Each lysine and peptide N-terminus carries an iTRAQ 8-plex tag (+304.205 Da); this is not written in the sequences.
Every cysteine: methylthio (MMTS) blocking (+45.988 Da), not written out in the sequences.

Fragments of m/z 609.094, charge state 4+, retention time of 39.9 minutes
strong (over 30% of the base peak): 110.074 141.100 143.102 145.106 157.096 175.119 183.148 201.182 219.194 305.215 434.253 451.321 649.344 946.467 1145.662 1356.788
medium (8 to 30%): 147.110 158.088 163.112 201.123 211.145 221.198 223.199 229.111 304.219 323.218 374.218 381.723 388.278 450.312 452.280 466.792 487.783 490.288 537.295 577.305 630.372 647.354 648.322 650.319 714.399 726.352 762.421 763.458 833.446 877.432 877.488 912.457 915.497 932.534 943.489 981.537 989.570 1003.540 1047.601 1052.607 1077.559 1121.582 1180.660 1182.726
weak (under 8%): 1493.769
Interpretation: ETNLDSLPLVDTHSKR
Posterior probability: 0.99
Mods: only the fixed ones
Matched intensity: 29%
Bonds covered: 9 of 15
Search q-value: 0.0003
Protein match: Vimentin (VIM, P08670)
Organism: Homo sapiens
Measured neutral mass: 2432.347 Da
Order not shown by the fragments: T2-N3, D5-L7, L9-V10, T12-S14
Ions assigned: imm(H) = 110.074; y1+ = 175.119; y2++ = 304.219; whole tag = 305.215; b1+ = 434.253; y5++ = 466.792; y8++ = 630.372; b3+ = 649.344; b4+ = 762.421; b6-H2O+ = 946.467; y6+ = 1047.601; b7+ = 1077.559; y9+ = 1356.788

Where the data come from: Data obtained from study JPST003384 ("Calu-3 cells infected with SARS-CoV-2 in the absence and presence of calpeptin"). The sample material stems from Homo sapiens. Experimental condition: strain: Calu-3; material: cells. The proteins were cleaved with trypsin. MS instrument: TripleTOF 5600.